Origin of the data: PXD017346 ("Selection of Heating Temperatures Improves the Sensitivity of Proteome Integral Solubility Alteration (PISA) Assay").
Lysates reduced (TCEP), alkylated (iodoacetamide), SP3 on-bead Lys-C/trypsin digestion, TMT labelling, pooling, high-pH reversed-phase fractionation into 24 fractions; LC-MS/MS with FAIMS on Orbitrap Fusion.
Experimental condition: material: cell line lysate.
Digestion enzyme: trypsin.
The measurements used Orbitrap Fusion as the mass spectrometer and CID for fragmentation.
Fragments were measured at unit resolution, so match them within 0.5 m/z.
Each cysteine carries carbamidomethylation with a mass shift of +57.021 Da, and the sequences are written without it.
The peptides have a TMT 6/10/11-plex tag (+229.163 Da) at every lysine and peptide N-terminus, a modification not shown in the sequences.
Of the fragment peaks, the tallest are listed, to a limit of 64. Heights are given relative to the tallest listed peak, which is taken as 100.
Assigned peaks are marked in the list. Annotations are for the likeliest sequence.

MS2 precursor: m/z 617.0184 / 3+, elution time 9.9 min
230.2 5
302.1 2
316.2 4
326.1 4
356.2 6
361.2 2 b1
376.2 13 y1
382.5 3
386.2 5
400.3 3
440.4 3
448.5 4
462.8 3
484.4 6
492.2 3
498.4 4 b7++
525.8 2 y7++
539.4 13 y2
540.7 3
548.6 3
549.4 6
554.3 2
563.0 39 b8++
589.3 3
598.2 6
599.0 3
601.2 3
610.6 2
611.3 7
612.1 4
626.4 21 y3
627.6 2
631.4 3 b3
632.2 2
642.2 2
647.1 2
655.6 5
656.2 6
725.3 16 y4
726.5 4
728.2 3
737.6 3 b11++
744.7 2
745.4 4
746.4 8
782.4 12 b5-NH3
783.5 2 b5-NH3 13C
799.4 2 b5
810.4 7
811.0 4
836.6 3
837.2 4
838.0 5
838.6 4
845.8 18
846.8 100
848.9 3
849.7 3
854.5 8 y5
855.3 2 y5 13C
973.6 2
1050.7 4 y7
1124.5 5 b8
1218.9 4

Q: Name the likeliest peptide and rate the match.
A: MNRPAPVEVSYK (confidence 99%)

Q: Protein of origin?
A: Protein tyrosine phosphatase type IVA 3 (PTP4A3, O75365), residues 4 to 15.

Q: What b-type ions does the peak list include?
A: b1, b3, b5, b7, b8 and b11.

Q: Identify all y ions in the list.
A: y1, y2, y3, y4, y5 and y7.

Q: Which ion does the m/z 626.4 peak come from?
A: m/z 626.4 is labelled y3, which refers to the last 3 residues (SYK), charge 1+.